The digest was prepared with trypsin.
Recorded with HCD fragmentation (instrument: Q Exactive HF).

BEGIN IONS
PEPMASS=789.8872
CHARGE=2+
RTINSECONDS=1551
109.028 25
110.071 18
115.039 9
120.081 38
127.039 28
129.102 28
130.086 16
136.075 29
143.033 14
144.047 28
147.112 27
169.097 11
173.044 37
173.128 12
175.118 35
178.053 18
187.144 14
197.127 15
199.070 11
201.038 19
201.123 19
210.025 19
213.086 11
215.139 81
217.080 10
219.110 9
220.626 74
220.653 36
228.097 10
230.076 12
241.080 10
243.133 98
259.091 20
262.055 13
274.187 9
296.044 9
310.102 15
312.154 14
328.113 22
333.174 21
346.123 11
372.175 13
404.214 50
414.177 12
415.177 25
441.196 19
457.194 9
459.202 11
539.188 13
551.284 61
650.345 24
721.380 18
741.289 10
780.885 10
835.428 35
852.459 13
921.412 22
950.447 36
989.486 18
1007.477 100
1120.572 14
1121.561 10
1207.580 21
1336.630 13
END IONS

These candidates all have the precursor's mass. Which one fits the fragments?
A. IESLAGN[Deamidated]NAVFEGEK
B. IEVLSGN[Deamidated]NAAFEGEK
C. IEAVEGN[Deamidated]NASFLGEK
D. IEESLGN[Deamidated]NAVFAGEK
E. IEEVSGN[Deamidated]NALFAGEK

D
Count of matched b and y ions: 4 for A, 4 for B, 4 for C, 15 for D and 8 for E.

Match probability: 95%
Peak labels:
imm F 120.081
y1-H2O 129.102
y1-NH3 130.086
y1 147.112
int. SL-CO 173.128
int. ES-H2O 199.070
int. SL 201.123
a2 215.139
int. ES 217.080
int. FA 219.110
int. N[Deamidated]N 230.076
int. EE-H2O 241.080
b2 243.133
int. EE 259.091
int. EES-H2O 328.113
y3 333.174
int. EES 346.123
b3 372.175
y4 404.214
b4-H2O 441.196
b4 459.202
y5 551.284
y6 650.345
y7 721.380
p-H2O++ 780.885
y8 835.428
y9 950.447
y10 1007.477
y11 1120.572
y12 1207.580
y13 1336.630